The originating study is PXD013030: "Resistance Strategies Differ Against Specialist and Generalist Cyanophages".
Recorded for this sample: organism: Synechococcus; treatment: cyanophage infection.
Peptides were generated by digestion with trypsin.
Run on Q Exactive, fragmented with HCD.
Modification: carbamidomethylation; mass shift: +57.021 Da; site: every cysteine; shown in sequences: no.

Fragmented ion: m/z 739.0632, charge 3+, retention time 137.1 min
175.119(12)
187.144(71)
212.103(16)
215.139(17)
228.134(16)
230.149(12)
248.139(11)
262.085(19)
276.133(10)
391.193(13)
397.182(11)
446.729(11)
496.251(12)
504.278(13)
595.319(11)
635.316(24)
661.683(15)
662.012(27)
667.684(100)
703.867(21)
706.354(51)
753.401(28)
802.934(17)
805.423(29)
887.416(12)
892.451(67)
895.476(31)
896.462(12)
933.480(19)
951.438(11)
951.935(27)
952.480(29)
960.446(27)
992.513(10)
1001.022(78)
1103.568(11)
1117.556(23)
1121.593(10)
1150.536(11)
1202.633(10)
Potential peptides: {"TLPNGQVVGEVTKPETINYR": "90%"}
Modified residues: none
Theoretical neutral mass: 2214.1644 Da
Matched intensity: 58%
Measured neutral mass: 2214.168 Da
Order not shown by the fragments: T1-L2, P3-N4, G5-Q6, G9-V11, T12-K13, P14-Y19
Explained peaks:
175.119(12) "y(1)"
187.144(71) "a(2)"
212.103(16) "PN internal"
215.139(17) "b(2)"
228.134(16) "QV internal"
230.149(12) "TK internal"
248.139(11) "unknown"
262.085(19) "unknown"
276.133(10) "unknown"
391.193(13) "unknown"
397.182(11) "PNGQ internal"
446.729(11) "y(7)^2+"
496.251(12) "PNGQV internal"
504.278(13) "unknown"
595.319(11) "PNGQVV internal"
635.316(24) "unknown"
661.683(15) "unknown"
662.012(27) "unknown"
667.684(100) "y(18)^3+"
703.867(21) "y(12)^2+"
706.354(51) "unknown"
753.401(28) "y(13)^2+"
802.934(17) "y(14)^2+"
805.423(29) "unknown"
887.416(12) "unknown"
892.451(67) "y(7)"
895.476(31) "y(16)^2+"
896.462(12) "unknown"
933.480(19) "unknown"
951.438(11) "unknown"
951.935(27) "unknown"
952.480(29) "unknown"
960.446(27) "unknown"
992.513(10) "y(18)-NH3^2+"
1001.022(78) "y(18)^2+"
1103.568(11) "unknown"
1117.556(23) "unknown"
1121.593(10) "y(9)"
1150.536(11) "unknown"
1202.633(10) "unknown"
Likely co-fragmented peptide: QQLINTHQTHGTDTGSAEVQVAMLSER (4+), giving y(3) = 391.193; y(4) = 504.278; y(5) = 635.316; y(6) = 706.354; y(7) = 805.423; y(8) = 933.480